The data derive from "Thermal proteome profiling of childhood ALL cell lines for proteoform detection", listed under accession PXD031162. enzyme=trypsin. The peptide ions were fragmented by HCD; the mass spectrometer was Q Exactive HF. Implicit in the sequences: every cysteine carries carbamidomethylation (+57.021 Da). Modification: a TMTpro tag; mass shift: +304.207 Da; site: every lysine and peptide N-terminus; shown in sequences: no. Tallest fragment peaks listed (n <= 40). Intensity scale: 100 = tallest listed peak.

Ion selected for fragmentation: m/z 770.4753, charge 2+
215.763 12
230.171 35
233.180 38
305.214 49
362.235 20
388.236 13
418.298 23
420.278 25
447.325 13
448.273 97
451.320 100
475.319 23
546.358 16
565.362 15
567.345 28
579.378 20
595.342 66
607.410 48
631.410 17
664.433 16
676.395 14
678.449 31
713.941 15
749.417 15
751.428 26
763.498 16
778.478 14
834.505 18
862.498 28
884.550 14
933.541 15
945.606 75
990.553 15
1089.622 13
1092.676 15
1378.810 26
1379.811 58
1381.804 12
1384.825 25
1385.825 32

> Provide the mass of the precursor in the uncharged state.
1538.936 Da, i.e. (m/z − 1.00728) × 2.

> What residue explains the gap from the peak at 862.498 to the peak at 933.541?
Subtraction gives 71.043, which matches the residue mass of alanine (A) (71.037).

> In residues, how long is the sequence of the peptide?
The peptide has 9 residues.

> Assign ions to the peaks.
451.320 y1, 607.410 y3, 678.449 y4, 945.606 y7, 1092.676 y8, 448.273 b1, 595.342 b2, 749.417 b4, 862.498 b5, 933.541 b6, 990.553 b7, 1089.622 b8, 420.278 a1, 567.345 a2, 834.505 a5, 305.214 tag ion

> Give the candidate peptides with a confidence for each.
E[Methyl]FPGLAGVK, probability 90%

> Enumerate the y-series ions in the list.
y1, y3, y4, y7 and y8.

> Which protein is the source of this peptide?
Thioredoxin domain-containing protein 5 (TXNDC5, Q8NBS9), residues 367 to 375.

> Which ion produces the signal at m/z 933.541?
Ion b6 is the peak at m/z 933.541: the first 6 residues (EFPGLA), charge 1+.